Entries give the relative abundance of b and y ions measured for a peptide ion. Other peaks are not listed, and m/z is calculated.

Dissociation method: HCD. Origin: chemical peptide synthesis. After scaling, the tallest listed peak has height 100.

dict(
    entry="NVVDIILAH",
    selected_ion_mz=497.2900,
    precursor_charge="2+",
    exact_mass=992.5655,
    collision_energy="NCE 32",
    peaks=[
    (156.077,100,"y_1"),
    (214.119,65,"b_2"),
    (227.114,61,"y_2"),
    (313.187,11,"b_3"),
    (340.198,37,"y_3"),
    (341.200,7,"y_6++"),
    (428.214,5,"b_4"),
    (453.282,21,"y_4"),
    (566.366,15,"y_5"),
    (681.393,38,"y_6"),
    (780.461,71,"y_7"),
    (838.503,2,"b_8")
]
)

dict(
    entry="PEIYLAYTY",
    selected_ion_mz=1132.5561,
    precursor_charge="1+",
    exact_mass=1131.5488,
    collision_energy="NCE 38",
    peaks=[
    (182.081,2,"y_1"),
    (227.103,100,"b_2"),
    (283.129,3,"y_2"),
    (340.187,55,"b_3"),
    (503.250,12,"b_4"),
    (616.334,3,"b_5"),
    (687.371,1,"b_6")
]
)

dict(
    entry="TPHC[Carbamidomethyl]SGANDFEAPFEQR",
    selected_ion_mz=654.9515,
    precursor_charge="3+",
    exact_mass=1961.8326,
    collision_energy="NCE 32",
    peaks=[
    (175.119,6,"y_1"),
    (199.108,1,"b_2"),
    (290.148,1,"y_4++"),
    (303.178,15,"y_2"),
    (320.629,1,"b_6++"),
    (336.167,3,"b_3"),
    (338.674,42,"y_5++"),
    (356.148,1,"b_7++"),
    (374.193,6,"y_6++"),
    (413.169,5,"b_8++"),
    (432.220,9,"y_3"),
    (470.683,30,"b_9++"),
    (496.197,2,"b_4"),
    (544.217,4,"b_10++"),
    (579.289,21,"y_4"),
    (583.229,2,"b_5"),
    (608.738,3,"b_11++"),
    (640.251,3,"b_6"),
    (644.257,1,"b_12++"),
    (676.341,100,"y_5"),
    (711.288,7,"b_7"),
    (747.378,45,"y_6"),
    (825.331,5,"b_8"),
    (876.421,28,"y_7"),
    (940.358,23,"b_9"),
    (1023.489,5,"y_8"),
    (1087.426,5,"b_10"),
    (1138.516,1,"y_9"),
    (1216.469,3,"b_11"),
    (1287.506,3,"b_12")
]
)

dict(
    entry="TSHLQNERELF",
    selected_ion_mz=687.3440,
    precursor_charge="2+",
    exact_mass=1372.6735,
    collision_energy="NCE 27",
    peaks=[
    (166.086,3,"y_1"),
    (189.087,2,"b_2"),
    (279.170,2,"y_2"),
    (326.146,35,"b_3"),
    (408.213,1,"y_3"),
    (439.230,18,"b_4"),
    (483.741,3,"b_8++"),
    (524.775,1,"y_8++"),
    (548.263,30,"b_9++"),
    (564.314,7,"y_4"),
    (567.289,8,"b_5"),
    (593.304,100,"y_9++"),
    (604.805,64,"b_10++"),
    (636.820,12,"y_10++"),
    (681.331,3,"b_6"),
    (693.357,4,"y_5"),
    (807.400,17,"y_6"),
    (810.374,3,"b_7"),
    (935.458,35,"y_7"),
    (966.475,1,"b_8"),
    (1048.542,29,"y_8"),
    (1095.518,2,"b_9"),
    (1185.601,3,"y_9"),
    (1208.602,1,"b_10")
]
)

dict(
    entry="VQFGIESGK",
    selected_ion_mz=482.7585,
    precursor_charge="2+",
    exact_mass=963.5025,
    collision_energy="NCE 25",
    peaks=[
    (147.113,1,"y_1"),
    (204.134,1,"y_2"),
    (228.134,48,"b_2"),
    (291.166,5,"y_3"),
    (295.661,1,"y_6++"),
    (369.195,1,"y_7++"),
    (375.203,4,"b_3"),
    (420.209,5,"y_4"),
    (432.224,1,"b_4"),
    (433.224,8,"y_8++"),
    (533.293,2,"y_5"),
    (545.308,1,"b_5"),
    (590.314,18,"y_6"),
    (674.351,1,"b_6"),
    (737.383,100,"y_7"),
    (818.404,1,"b_8"),
    (865.441,5,"y_8")
]
)

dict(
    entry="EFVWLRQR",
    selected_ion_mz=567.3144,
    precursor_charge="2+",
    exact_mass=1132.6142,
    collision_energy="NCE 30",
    peaks=[
    (175.119,39,"y_1"),
    (277.118,63,"b_2"),
    (286.685,2,"y_4++"),
    (303.178,15,"y_2"),
    (376.187,19,"b_3"),
    (379.725,18,"y_5++"),
    (429.259,22,"y_6++"),
    (459.279,8,"y_3"),
    (502.793,100,"y_7++"),
    (562.266,5,"b_4"),
    (572.363,9,"y_4"),
    (758.442,15,"y_5"),
    (831.451,15,"b_6"),
    (857.510,8,"y_6"),
    (959.510,17,"b_7")
]
)

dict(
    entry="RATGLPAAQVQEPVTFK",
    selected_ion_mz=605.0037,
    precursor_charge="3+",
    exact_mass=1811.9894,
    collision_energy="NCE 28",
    peaks=[
    (147.113,5,"y_1"),
    (294.181,10,"y_2"),
    (296.179,4,"y_5++"),
    (298.679,34,"b_6++"),
    (334.198,36,"b_7++"),
    (369.716,48,"b_8++"),
    (386.215,4,"b_4"),
    (395.229,20,"y_3"),
    (424.729,7,"y_7++"),
    (433.746,14,"b_9++"),
    (474.263,6,"y_8++"),
    (483.280,16,"b_10++"),
    (494.297,3,"y_4"),
    (499.299,100,"b_5"),
    (538.293,2,"y_9++"),
    (547.309,2,"b_11++"),
    (591.350,63,"y_5"),
    (611.831,6,"b_12++"),
    (657.856,7,"y_12++"),
    (667.389,95,"b_7"),
    (720.393,36,"y_6"),
    (738.426,58,"b_8"),
    (848.451,74,"y_7"),
    (866.484,87,"b_9"),
    (947.520,57,"y_8"),
    (965.553,15,"b_10"),
    (1075.578,13,"y_9"),
    (1093.611,2,"b_11"),
    (1146.615,5,"y_10"),
    (1217.652,2,"y_11"),
    (1222.654,3,"b_12")
]
)

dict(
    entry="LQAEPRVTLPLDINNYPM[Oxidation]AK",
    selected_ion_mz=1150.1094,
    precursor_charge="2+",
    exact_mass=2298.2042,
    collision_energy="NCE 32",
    peaks=[
    (218.150,4,"y_2"),
    (242.150,5,"b_2"),
    (313.187,4,"b_3"),
    (442.230,4,"b_4"),
    (462.238,100,"y_4"),
    (625.301,8,"y_5"),
    (667.377,12,"b_12++"),
    (695.383,3,"b_6"),
    (723.919,3,"b_13++"),
    (739.344,5,"y_6"),
    (794.452,4,"b_7"),
    (837.962,8,"b_15++"),
    (853.387,5,"y_7"),
    (895.500,5,"b_8"),
    (929.498,16,"y_16++"),
    (966.471,9,"y_8"),
    (1008.584,32,"b_9"),
    (1218.720,7,"b_11"),
    (1291.635,4,"y_11"),
    (1333.747,28,"b_12"),
    (1446.832,3,"b_13"),
    (1837.981,4,"b_16")
]
)